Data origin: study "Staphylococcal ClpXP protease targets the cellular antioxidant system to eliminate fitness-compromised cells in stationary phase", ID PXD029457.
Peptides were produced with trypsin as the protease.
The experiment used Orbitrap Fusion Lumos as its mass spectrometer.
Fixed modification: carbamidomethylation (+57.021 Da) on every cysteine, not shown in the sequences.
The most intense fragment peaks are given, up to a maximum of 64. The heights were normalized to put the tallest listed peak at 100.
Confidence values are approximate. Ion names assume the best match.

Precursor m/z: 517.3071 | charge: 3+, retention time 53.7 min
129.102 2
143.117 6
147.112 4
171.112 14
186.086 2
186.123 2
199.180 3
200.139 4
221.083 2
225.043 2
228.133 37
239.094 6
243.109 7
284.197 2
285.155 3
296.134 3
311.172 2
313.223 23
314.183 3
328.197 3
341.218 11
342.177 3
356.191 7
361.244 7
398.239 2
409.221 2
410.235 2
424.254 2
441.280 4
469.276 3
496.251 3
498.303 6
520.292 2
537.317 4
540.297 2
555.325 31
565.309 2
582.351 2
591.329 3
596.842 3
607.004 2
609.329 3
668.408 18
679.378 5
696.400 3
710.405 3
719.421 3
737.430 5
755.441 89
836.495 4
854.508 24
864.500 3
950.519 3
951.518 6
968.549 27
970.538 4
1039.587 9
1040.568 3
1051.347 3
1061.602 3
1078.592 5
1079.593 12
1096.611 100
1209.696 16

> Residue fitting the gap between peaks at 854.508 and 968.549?
The step is 114.041; asparagine (N) has residue mass 114.043 and matches it.

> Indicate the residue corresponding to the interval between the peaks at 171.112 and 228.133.
They sit 57.021 apart, and that matches glycine (G) (residue mass 57.021).

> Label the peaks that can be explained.
147.112  y1
361.244  y3
498.303  y4
555.325  y5
668.408  y6
755.441  y7
854.508  y8
968.549  y9
1039.587  y10
520.292  y10^2
1096.611  y11
1209.696  y12
171.112  b2
228.133  b3
341.218  b4
696.400  b8
129.102  y1-H2O
537.317  y5-H2O
737.430  y7-H2O
836.495  y8-H2O
951.518  y9-NH3
1078.592  y11-H2O
1079.593  y11-NH3
540.297  y11-NH3^2
596.842  y12-NH3^2
710.405  y15-NH3^2
679.378  b8-NH3
864.500  b10-H2O
143.117  a2
200.139  a3
313.223  a4
186.086  int. AN
243.109  int. GAN
284.197  int. GLI
285.155  int. ANV
296.134  int. GHT
342.177  int. GANV
356.191  int. IGAN
409.221  int. IGHT

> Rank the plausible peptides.
IGGLIGANVSIGHTLK
Confidence: 99%

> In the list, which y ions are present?
y1, y3, y4, y5, y6, y7, y8, y9, y10, y11 and y12.